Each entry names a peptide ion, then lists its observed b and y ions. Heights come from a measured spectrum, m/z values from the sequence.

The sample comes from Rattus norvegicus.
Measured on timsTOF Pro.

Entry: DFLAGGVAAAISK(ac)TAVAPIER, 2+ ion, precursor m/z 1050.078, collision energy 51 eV
263.103	26	b2
304.162	10	y2
376.187	28	b3
417.246	7	y3
447.224	19	b4
504.245	17	b5
514.298	100	y4
561.267	27	b6
585.336	95	y5
660.335	48	b7
684.404	36	y6
731.372	52	b8
755.441	27	y7
802.409	40	b9
856.489	40	y8
873.446	49	b10
986.531	25	b11
1026.594	29	y9
1073.563	6	b12
1113.626	71	y10
1226.710	31	y11
1243.668	5	b13
1297.747	23	y12
1344.716	2	b14
1368.785	20	y13
1415.753	1	b15
1439.822	17	y14
1514.821	3	b16
1538.890	4	y15
1585.858	2	b17
1595.911	2	y16
1652.933	2	y17

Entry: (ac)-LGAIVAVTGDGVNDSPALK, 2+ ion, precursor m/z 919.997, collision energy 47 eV
260.197	56	y2
428.287	69	y4
496.313	47	b5
515.319	84	y5
567.350	48	b6
630.346	47	y6
666.419	10	b7
744.389	51	y7
843.457	72	y8
900.479	76	y9
1015.505	47	y10
1072.527	100	y11
1095.604	45	b12
1173.575	47	y12
1272.643	47	y13
1343.680	23	y14
1442.749	42	y15
1555.833	10	y16

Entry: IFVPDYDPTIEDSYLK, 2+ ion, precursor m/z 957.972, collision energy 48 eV
261.160	100	b2
510.292	50	y4
735.371	7	b6
754.362	23	y6
850.398	30	b7
968.494	26	y8
1065.546	6	y9
1180.573	39	y10
1290.625	18	b11
1555.716	42	y13

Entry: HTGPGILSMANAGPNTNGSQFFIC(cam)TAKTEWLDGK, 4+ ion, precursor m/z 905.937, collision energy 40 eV
447.729	100	b9^2+
483.247	79	b10^2+
563.294	27	b6
575.787	29	b12^2+
676.378	23	b7
848.415	68	y7
894.450	17	b9
965.487	36	b10
976.510	43	y8
994.483	44	y17^2+
1051.504	27	y18^2+
1079.530	38	b11
1102.028	13	y19^2+
1150.567	19	b12
1207.576	41	y21^2+
1207.589	40	b13
1236.087	37	y22^2+
1237.073	32	b24^2+
1271.605	26	y23^2+

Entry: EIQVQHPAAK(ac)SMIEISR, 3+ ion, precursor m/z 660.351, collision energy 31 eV
243.134	37	b2
262.151	34	y2
371.193	49	b3
374.705	29	y6^2+
375.235	55	y3
452.238	42	b8^2+
470.261	16	b4
487.756	31	b9^2+
503.273	81	y8^2+
504.278	42	y4
538.792	44	y9^2+
572.809	32	b10^2+
574.311	39	y10^2+
598.320	32	b5
616.325	20	b11^2+
617.362	44	y5
622.837	49	y11^2+
681.845	100	b12^2+
691.366	42	y12^2+
735.378	37	b6
738.387	32	b13^2+
748.402	55	y6
755.396	34	y13^2+
802.909	29	b14^2+
804.930	69	y14^2+
835.434	74	y7
868.959	59	y15^2+
974.505	8	b9
1005.540	10	y8
1076.577	20	y9
1144.611	22	b10
1244.667	9	y11

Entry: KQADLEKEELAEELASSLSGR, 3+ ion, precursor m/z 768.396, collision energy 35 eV
319.172	48	y3
432.257	29	y4
443.225	47	b4
460.246	81	y9^2+
471.748	48	b8^2+
519.289	24	y5
524.767	66	y10^2+
556.309	27	b5
592.812	52	b10^2+
606.321	67	y6
628.330	84	b11^2+
677.358	100	y7
681.349	28	y13^2+
685.352	29	b6
692.851	52	b12^2+
745.870	33	y14^2+
757.373	56	b13^2+
790.442	33	y8
813.446	41	b7
813.915	74	b14^2+
849.433	81	b15^2+
892.949	67	b16^2+
919.484	16	y9
936.465	27	b17^2+
942.489	24	b8
993.007	53	b18^2+
1024.013	50	y19^2+
1048.527	38	y10
1065.034	33	b20^2+
1071.532	17	b9
1088.042	5	y20^2+
1119.564	12	y11
1184.616	26	b10
1255.653	13	b11
1513.738	5	b13

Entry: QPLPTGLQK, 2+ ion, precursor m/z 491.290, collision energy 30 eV
226.119	100	b2
275.171	42	y2
388.255	79	y3
445.277	15	y4
537.303	48	b5
546.325	65	y5
643.377	62	y6
756.461	49	y7
853.514	48	y8

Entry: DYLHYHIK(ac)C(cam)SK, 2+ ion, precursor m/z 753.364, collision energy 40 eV
234.145	83	y2
279.098	90	b2
392.182	56	b3
394.175	58	y3
529.241	100	b4
564.281	57	y4
677.365	43	y5
692.304	68	b5
814.424	83	y6
829.363	31	b6
942.447	32	b7
977.487	32	y7
1112.552	25	b8
1114.546	29	y8
1227.630	16	y9

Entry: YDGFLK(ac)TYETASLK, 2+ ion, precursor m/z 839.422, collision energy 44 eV
260.197	29	y2
279.098	32	b2
336.119	40	b3
347.229	33	y3
418.266	43	y4
483.187	60	b4
519.314	27	y5
596.271	58	b5
648.356	21	y6
766.377	38	b6
811.420	77	y7
867.425	25	b7
912.467	78	y8
1082.573	100	y9
1159.531	16	b9
1195.657	66	y10
1260.578	44	b10
1342.725	28	y11
1399.747	16	y12
1514.774	26	y13

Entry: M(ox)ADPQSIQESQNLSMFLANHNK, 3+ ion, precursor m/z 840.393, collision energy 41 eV
219.080	56	b2
334.107	85	b3
398.215	56	y3
512.258	32	y4
583.295	45	y5
646.250	41	b6
759.334	100	b7
843.447	38	y7
880.923	52	y15^2+
887.393	56	b8
974.488	20	y8
1061.520	17	y9
1093.537	89	y19^2+

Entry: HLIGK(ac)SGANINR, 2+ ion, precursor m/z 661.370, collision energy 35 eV
251.150	76	b2
289.162	47	y2
364.234	43	b3
402.246	52	y3
421.256	25	b4
516.289	31	y4
587.326	76	y5
591.361	46	b5
644.347	30	y6
731.379	42	y7
735.415	38	b7
806.452	28	b8
901.485	37	y8
958.506	100	y9
1033.579	17	b10
1071.591	98	y10
1184.675	38	y11

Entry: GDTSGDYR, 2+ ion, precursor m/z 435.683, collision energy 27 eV
274.103	34	b3
338.182	68	y2
453.209	23	y3
510.231	100	y4
597.263	83	y5
698.310	48	y6

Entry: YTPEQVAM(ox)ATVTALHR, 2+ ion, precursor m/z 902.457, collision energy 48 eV
312.178	57	y2
425.262	18	y3
491.214	55	b4
496.299	9	y4
597.347	46	y5
619.272	29	b5
696.415	43	y6
718.341	100	b6
789.378	19	b7
797.463	72	y7
868.500	43	y8
936.413	36	b8
1015.535	46	y9
1086.572	78	y10
1185.641	52	y11
1313.699	36	y12
1539.795	9	y14